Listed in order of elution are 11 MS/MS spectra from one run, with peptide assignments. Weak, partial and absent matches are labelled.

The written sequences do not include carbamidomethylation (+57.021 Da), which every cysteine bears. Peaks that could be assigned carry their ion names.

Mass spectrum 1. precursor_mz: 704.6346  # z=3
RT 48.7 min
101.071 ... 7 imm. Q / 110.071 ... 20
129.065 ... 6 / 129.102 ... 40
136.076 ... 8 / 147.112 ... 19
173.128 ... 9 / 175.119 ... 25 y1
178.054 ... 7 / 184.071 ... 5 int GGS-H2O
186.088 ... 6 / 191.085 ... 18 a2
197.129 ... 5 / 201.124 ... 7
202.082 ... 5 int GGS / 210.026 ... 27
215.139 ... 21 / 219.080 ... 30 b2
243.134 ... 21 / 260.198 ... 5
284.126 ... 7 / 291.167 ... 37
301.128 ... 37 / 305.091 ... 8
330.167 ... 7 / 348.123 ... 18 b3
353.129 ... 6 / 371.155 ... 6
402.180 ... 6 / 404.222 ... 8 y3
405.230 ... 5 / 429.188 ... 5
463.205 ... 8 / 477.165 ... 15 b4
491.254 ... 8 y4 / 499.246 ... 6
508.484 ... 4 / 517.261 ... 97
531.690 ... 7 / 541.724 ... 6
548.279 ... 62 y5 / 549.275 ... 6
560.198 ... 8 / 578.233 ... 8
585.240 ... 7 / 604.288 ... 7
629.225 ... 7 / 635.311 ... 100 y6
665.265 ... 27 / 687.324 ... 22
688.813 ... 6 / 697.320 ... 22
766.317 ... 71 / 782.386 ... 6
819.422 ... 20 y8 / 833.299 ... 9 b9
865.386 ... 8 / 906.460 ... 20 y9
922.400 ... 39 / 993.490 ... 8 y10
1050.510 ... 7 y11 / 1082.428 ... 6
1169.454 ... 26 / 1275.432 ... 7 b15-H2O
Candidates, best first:
* M[+15.9949]AEEGGGGQGDGGSSLASGSTQR, confident, 99%
Intensity explained: 34% | Order taken from the database: M1-A2, G5-Q9, G10-G12, L16-A17, T21-Q22

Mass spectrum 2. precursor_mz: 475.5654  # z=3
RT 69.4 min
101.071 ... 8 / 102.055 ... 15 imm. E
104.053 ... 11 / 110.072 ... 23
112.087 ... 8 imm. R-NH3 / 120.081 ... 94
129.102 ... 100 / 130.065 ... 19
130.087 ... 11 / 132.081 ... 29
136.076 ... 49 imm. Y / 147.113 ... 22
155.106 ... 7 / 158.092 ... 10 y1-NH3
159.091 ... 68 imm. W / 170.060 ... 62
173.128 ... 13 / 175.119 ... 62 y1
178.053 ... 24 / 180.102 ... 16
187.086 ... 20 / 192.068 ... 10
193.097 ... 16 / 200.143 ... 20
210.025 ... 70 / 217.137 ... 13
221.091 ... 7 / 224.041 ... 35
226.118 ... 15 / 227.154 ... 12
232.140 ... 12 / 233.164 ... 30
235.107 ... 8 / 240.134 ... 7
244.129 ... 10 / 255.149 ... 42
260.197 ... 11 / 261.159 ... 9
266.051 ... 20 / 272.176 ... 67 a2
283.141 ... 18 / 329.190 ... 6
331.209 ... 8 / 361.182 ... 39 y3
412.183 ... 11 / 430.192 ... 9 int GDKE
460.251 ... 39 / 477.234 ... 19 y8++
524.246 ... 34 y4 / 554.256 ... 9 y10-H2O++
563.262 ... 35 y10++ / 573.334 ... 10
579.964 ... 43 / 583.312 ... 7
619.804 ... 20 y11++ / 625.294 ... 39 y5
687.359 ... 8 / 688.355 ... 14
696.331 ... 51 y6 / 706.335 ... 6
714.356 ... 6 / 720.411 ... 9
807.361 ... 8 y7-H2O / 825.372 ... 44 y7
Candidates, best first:
* WIGDKEATYGER, confident, 99%
Intensity explained: 37% | Order taken from the database: G3-D4, G10-E11

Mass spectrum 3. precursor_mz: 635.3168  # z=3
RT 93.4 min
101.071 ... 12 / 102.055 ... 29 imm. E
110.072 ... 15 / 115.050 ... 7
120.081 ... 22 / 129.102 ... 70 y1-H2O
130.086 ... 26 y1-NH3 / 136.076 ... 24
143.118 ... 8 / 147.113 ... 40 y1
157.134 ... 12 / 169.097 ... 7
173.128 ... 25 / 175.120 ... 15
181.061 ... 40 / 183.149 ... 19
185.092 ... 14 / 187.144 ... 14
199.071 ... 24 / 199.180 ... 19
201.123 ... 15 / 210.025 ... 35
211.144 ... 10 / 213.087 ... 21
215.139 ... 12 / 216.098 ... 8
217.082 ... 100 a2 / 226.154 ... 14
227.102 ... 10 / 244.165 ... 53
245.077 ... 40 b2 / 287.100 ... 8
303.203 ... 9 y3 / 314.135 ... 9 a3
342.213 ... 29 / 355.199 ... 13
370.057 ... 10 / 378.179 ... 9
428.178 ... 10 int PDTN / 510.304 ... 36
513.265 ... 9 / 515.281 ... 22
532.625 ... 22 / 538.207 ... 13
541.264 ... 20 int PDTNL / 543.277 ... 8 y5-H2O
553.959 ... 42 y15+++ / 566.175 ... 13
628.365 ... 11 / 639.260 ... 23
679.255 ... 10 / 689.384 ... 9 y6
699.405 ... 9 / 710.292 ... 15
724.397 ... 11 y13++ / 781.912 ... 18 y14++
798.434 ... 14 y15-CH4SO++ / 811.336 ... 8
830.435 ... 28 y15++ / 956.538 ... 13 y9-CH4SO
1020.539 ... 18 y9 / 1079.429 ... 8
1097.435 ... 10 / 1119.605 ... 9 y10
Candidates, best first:
* DEPDTNLVALM[+15.9949]KEEGVK, confident, 99%
Intensity explained: 42% | Order taken from the database: D1-E2, T5-L7, A9-M11, K12-E14, G15-V16

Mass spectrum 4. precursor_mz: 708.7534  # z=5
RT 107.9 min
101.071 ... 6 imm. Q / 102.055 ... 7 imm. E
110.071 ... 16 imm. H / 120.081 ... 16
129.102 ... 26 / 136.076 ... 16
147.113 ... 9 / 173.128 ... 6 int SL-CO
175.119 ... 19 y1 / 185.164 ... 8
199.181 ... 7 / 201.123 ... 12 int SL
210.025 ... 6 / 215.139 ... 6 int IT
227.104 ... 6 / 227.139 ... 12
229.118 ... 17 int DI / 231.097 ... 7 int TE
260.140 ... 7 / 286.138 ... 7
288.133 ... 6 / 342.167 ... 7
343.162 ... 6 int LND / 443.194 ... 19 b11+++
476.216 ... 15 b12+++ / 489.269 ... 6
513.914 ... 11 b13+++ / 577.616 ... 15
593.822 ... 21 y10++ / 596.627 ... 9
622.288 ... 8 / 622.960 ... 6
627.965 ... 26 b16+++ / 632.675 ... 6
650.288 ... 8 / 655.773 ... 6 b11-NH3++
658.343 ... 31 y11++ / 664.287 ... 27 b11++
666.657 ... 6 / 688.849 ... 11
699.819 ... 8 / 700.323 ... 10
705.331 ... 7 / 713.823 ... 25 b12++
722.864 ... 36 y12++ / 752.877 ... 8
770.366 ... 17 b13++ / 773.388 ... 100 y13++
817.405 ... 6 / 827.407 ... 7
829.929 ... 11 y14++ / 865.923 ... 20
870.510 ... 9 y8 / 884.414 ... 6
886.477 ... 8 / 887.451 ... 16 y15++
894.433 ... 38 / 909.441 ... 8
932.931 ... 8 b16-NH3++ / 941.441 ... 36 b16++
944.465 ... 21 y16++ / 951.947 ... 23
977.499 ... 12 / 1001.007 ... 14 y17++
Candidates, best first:
* KGEREEM[+15.9949]QDAHVILNDITEECRPPSSLITR, probable, 90%
Intensity explained: 60% | Order taken from the database: K1-H11, C21-R22, P23-T29

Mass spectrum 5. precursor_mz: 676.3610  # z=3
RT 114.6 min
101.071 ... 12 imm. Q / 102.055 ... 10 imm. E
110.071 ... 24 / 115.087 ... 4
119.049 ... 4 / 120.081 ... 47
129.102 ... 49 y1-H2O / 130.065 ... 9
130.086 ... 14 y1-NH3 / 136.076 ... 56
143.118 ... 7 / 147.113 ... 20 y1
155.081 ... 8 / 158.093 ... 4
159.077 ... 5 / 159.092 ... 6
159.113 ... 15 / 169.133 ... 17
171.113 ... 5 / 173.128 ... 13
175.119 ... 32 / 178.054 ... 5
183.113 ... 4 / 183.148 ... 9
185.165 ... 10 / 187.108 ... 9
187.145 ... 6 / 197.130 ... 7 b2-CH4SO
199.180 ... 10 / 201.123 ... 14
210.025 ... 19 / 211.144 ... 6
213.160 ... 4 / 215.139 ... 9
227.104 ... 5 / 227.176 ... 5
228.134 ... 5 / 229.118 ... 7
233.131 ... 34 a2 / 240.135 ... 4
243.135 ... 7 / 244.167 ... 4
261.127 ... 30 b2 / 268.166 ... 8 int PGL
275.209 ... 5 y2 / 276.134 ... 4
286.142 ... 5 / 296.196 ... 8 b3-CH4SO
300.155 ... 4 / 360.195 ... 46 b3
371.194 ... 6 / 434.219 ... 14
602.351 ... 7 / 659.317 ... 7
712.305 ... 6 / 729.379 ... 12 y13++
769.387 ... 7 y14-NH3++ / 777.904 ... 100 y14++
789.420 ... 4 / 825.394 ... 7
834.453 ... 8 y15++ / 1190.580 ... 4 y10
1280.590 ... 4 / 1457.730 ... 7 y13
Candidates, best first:
* M[+15.9949]LVIPPGLSEEEEALQKK, probable, 90%
Intensity explained: 45% | Order taken from the database: M1-L2, P6-L8, S9-Q16

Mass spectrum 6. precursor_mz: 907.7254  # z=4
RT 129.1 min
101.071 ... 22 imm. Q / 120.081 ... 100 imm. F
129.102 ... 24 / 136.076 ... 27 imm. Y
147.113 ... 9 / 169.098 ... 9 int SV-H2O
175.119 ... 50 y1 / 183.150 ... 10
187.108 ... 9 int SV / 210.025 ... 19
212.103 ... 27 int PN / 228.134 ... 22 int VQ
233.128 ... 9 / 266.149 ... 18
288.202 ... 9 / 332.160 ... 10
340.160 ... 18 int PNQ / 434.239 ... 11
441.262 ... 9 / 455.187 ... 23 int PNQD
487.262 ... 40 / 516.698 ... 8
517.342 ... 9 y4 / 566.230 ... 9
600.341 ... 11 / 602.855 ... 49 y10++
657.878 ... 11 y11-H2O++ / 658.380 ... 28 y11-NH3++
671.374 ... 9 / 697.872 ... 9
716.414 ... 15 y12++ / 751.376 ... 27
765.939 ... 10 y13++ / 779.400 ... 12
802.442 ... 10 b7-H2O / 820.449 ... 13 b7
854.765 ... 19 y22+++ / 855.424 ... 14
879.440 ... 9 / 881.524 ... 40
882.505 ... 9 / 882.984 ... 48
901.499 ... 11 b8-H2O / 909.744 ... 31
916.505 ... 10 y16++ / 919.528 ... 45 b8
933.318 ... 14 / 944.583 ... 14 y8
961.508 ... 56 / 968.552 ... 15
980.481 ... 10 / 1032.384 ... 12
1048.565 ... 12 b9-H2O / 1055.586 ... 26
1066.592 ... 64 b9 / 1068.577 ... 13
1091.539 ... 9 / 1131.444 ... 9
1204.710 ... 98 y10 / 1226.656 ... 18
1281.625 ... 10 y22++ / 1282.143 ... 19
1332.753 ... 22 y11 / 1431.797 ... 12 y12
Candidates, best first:
* KLVQTYSVFPNQDEM[+15.9949]SDVVVQPYNSLLTLKR, probable, 90%
Intensity explained: 56% | Order taken from the database: K1-S7, P10-M15, S16-V18, P22-Y23, N24-L27, T28-K30

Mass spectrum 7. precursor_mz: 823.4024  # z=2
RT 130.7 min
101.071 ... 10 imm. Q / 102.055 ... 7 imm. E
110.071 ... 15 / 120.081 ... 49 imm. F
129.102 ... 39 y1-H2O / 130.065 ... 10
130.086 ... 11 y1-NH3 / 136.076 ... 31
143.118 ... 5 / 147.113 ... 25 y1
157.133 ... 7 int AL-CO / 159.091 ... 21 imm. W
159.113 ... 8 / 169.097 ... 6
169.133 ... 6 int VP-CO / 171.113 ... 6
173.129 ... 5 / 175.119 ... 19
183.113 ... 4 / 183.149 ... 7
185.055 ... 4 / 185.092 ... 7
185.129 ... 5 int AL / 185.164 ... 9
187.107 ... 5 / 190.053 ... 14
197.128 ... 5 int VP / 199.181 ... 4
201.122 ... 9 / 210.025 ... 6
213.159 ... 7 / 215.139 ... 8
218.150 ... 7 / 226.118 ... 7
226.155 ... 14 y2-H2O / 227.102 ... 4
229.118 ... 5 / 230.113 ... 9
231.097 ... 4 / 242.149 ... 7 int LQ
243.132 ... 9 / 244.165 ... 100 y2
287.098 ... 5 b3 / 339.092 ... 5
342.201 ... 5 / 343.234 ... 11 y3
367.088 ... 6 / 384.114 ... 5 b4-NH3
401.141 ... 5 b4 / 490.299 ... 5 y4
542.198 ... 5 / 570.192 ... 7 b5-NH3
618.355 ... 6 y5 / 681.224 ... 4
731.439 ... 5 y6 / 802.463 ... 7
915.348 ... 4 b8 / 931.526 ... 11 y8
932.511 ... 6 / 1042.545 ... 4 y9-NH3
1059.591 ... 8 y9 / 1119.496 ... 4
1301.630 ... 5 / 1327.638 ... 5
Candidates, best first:
* NN[+0.9840]GNWQEALQFVPK, probable, 95%
* N[+0.9840]NGNWQEALQFVPK, unlikely, 5%
Intensity explained: 57% | Order taken from the database: N1-G3, E7-A8

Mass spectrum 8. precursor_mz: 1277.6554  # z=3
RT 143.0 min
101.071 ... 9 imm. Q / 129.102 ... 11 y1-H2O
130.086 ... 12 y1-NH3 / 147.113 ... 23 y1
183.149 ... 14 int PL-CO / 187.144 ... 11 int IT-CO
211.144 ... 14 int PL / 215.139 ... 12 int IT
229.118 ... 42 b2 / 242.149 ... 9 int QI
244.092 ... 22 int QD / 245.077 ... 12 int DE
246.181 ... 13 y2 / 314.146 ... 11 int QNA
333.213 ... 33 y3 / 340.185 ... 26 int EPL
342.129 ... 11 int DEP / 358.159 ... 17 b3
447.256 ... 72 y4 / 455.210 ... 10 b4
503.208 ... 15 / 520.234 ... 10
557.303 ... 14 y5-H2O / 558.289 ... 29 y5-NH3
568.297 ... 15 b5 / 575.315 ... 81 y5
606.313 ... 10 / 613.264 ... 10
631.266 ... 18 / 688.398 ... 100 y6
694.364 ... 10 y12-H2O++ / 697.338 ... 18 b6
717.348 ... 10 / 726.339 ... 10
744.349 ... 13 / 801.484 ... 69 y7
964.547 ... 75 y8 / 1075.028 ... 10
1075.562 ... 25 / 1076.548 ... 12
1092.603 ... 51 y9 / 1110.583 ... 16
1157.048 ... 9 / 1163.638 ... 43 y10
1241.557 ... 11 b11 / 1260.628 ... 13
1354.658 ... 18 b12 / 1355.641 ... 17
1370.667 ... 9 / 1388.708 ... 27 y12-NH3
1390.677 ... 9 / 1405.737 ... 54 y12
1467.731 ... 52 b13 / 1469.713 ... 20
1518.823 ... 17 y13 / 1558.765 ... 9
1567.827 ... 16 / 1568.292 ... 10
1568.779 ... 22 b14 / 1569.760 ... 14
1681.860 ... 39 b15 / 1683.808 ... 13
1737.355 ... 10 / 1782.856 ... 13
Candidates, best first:
* IDEPLEGSEDRIITITGTQDQIQNAQYLLQNSVK with an M+1 precursor, probable, 85%
Intensity explained: 78% | Order taken from the database: I1-D2, G7-R11, T16-Q21, Q23-N24

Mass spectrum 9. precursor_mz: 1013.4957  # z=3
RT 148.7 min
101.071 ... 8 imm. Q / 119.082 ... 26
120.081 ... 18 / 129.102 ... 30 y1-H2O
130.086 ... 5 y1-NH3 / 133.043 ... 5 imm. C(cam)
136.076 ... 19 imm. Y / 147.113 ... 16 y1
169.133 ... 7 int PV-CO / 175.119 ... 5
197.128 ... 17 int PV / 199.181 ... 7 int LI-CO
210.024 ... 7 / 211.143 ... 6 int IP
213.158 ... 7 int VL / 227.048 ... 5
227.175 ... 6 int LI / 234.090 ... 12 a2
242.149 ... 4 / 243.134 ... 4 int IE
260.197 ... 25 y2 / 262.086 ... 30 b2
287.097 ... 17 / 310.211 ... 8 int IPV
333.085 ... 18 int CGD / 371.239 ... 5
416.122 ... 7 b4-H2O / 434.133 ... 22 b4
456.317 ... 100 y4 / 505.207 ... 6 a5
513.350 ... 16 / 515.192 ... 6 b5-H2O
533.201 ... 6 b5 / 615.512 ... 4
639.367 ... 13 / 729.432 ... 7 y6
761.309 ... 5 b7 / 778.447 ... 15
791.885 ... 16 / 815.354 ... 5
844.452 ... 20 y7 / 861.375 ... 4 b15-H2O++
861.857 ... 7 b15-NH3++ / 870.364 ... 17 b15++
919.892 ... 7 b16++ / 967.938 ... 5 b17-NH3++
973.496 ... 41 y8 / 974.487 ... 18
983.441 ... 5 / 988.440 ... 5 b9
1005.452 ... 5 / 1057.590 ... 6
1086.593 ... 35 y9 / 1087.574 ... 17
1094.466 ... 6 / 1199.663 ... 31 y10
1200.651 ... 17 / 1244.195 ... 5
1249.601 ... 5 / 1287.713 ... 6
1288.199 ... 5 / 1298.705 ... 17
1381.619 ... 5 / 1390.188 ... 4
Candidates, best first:
* TCGDVLDNLKGDCYQVLIEDCIPVLK with an M+1 precursor, probable, 90%
Intensity explained: 67% | Order taken from the database: T1-C2, G3-D4, L6-D7, N8-L9, K10-Q15, C21-I22, P23-V24

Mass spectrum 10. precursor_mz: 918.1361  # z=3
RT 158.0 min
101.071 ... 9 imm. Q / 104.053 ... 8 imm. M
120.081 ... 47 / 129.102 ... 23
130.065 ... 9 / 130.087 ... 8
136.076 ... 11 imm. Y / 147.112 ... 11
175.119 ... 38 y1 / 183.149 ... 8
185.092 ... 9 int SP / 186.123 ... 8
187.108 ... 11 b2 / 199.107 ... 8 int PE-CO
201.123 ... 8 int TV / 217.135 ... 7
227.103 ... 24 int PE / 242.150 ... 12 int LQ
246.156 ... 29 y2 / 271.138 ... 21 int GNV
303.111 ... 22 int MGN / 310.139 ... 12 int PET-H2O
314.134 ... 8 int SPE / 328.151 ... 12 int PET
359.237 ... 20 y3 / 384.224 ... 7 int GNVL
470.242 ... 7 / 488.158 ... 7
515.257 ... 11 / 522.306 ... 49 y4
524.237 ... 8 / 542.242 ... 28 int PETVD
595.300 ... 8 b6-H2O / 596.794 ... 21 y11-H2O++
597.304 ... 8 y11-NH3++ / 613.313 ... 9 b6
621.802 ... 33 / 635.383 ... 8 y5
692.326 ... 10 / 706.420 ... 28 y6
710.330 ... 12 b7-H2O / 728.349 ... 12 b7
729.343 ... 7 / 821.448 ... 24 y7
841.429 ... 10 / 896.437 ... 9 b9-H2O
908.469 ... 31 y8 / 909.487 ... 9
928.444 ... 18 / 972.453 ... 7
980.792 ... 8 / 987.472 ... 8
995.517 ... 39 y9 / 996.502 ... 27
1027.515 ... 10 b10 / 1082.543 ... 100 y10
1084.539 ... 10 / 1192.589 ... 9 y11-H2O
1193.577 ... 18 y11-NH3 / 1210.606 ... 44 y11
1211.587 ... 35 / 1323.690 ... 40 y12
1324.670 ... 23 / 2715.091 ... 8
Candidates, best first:
* VSPETVDSVIMGNVLQSSSDAIYLAR with an M+1 precursor, probable, 90%
Intensity explained: 68% | Order taken from the database: V1-S2, P3-V6, S8-I10, M11-V14

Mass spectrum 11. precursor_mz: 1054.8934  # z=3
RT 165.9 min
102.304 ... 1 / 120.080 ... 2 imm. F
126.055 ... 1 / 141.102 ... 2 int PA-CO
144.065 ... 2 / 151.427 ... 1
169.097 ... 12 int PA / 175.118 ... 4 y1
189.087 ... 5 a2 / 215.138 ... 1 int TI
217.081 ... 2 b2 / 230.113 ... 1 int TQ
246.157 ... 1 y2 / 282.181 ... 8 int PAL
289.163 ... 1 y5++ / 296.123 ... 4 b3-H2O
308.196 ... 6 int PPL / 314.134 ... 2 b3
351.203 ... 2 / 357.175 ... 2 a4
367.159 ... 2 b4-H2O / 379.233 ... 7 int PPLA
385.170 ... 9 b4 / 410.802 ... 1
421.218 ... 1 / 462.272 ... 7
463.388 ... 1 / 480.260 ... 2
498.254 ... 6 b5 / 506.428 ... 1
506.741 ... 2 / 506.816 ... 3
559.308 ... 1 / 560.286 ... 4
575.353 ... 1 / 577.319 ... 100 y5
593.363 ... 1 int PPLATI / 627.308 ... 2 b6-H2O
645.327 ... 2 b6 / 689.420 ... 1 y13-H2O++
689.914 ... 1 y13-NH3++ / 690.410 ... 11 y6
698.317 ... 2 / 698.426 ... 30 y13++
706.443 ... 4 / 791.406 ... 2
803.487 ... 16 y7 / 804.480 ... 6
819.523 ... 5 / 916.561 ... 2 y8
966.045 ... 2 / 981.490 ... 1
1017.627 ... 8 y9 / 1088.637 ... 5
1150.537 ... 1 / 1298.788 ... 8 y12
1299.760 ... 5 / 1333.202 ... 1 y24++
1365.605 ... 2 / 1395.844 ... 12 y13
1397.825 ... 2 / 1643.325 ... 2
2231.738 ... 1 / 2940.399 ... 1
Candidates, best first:
* DTPALFNFTTQELSSN[+0.9840]PPLATILIPPHAR, possible, 45%
* DTPALFNFTTQELSSNPPLATILIPPHAR with an M+1 precursor, unlikely, 30%
* DTPALFN[+0.9840]FTTQELSSNPPLATILIPPHAR, unlikely, 10%
* DTPALFNFTTQ[+0.9840]ELSSNPPLATILIPPHAR, unlikely, 10%

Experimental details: Derived from Homo sapiens. Experimental condition: strain: primary erythroid progenitor (CFU-E) cells; material: whole cell lysate; clinical group: healthy donor; treatment: unstimulated, growth factor deprived; method: label-free LC-MS/MS, Q Exactive. Digest: trypsin. Fragment ions were generated by HCD.